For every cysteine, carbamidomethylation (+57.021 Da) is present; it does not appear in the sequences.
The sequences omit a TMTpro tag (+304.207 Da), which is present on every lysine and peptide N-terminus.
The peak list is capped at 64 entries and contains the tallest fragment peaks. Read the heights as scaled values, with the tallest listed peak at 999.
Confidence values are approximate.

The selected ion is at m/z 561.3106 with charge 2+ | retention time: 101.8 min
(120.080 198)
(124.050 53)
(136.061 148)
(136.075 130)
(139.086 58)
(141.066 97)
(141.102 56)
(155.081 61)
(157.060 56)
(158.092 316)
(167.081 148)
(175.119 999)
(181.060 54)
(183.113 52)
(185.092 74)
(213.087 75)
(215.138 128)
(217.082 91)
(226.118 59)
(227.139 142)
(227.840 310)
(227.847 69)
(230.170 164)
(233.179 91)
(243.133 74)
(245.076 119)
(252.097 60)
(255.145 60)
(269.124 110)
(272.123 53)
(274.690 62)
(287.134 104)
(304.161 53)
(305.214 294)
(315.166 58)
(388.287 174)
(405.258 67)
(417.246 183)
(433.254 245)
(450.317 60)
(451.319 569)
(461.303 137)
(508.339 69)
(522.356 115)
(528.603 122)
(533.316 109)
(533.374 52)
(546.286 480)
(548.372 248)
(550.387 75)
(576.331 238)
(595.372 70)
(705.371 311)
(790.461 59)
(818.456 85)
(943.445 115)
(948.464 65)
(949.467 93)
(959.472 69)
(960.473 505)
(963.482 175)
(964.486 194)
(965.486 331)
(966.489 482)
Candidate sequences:
1) GVDELER (prob. 95%)
Chemical formula: C41[13C]7H81N11[15N]2O17
Intensity explained: 32%
Bond coverage: 5 of 6
Organism: Homo sapiens
Interpreted peaks: 175.119: y(1); 304.161: y(2); 417.246: y(3); 546.286: y(4); 461.303: b(2); 576.331: b(3); 705.371: b(4); 818.456: b(5); 158.092: y(1)-17; 287.134: y(2)-17; 790.461: a(5); 305.214: tag ion

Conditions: The sample was prepared from Homo sapiens. Recorded for this sample: method: TMTpro 18-plex, Orbitrap HCD MS2. Proteins were cut into peptides with trypsin. Fragmentation by HCD.